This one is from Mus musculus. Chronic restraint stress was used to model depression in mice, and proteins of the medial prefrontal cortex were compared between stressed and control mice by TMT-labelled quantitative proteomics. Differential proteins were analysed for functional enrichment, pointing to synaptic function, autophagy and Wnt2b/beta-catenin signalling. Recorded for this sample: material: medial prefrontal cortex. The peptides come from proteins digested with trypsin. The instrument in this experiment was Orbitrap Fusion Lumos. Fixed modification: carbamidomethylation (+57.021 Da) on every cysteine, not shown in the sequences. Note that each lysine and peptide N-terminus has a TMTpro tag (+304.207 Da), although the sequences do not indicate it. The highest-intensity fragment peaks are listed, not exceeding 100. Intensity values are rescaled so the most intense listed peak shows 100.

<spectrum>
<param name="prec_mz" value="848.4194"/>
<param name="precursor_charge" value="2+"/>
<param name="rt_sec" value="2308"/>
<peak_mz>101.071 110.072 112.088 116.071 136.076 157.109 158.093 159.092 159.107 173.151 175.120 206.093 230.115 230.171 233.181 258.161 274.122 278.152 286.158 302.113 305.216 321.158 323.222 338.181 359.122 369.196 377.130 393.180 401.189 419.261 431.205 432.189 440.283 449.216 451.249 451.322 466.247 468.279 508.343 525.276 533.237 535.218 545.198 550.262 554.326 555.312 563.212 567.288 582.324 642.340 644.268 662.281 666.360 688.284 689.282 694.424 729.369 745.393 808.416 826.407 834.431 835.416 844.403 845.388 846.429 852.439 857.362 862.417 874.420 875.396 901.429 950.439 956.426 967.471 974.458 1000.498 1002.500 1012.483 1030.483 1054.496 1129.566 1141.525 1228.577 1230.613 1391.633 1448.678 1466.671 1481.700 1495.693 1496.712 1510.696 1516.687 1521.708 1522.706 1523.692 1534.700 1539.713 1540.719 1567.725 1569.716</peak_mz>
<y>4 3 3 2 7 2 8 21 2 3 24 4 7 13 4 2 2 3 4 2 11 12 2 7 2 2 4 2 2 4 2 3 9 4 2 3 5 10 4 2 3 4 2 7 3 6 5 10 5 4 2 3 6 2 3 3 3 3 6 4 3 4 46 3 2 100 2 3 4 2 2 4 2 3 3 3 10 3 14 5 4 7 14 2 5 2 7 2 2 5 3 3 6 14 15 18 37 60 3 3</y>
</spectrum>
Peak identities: y6 at 852.439 | b5 at 844.403 | y1 at 175.120 | immonium W at 159.092 | b6 at 1030.483 | y10 at 1228.577 | y2-NH3 at 321.158 | cleaved tag at 305.216 | b1 at 468.279 | y4 at 567.288 | a1 at 440.283 | y1-NH3 at 158.093 | TQ internal at 230.115 | y2 at 338.181 | immonium Y at 136.076 | y9 at 1141.525 | y4-NH3 at 550.262 | b10 at 1521.708 | y5 at 666.360 | b2 at 555.312 | y8 at 1054.496 | y3 at 466.247 | y6-NH3 at 835.416 | y3-NH3 at 449.216 | b7 at 1129.566 | immonium Q at 101.071 | y7-NH3 at 950.439 | SSSD internal at 377.130 | WV internal at 286.158 | b5-H2O at 826.407 | b3 at 642.340 | y7 at 967.471 | immonium R-NH3 at 112.088 | b4 at 729.369 | y6-H2O at 834.431 | b6-H2O at 1012.483 | DW-CO internal at 274.122 | y1-H2O at 157.109 | TQY internal at 393.180 | DW internal at 302.113 | b8 at 1230.613 | WV-CO internal at 258.161
Call: YSSSDWVTQYR [0.99]
Molecular formula: C70[13C]7H111N17[15N]2O24
Calculated monoisotopic mass: 1694.8225 Da
Matched intensity: 56%
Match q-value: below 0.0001
Organism: Mus musculus